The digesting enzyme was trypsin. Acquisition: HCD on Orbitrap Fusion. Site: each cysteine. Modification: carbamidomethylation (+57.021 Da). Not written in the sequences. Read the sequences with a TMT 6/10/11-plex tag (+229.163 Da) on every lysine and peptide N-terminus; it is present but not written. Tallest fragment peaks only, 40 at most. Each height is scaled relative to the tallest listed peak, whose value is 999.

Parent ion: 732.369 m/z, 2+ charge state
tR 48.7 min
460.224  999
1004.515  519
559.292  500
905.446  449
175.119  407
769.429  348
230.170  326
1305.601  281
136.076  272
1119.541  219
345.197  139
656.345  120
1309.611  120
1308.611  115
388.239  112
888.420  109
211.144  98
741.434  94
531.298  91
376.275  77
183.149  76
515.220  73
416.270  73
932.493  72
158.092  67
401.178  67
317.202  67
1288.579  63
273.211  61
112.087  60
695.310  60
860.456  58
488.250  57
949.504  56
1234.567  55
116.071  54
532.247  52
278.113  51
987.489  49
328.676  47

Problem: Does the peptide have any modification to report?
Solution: No modification to report.

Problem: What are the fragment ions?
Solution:
* 460.22 = b2
* 1004.52 = y8
* 559.29 = b3
* 905.45 = y7
* 175.12 = y1
* 769.43 = b5
* 230.17 = cleaved tag
* 136.08 = Imm-Y
* 1119.54 = y9
* 345.20 = b1
* 656.35 = b4
* 888.42 = y7-NH3
* 211.14 = internal PL
* 741.43 = a5
* 531.30 = a3
* 183.15 = internal PL-CO
* 515.22 = y4-NH3
* 932.49 = b6
* 158.09 = y1-NH3
* 401.18 = y3-NH3
* 317.20 = a1
* 112.09 = Imm-R-NH3
* 695.31 = y5
* 488.25 = internal PLYN
* 532.25 = y4
* 278.11 = internal YN
* 987.49 = y8-NH3

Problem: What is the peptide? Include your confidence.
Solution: DDVPLYNNER
P(correct): 99%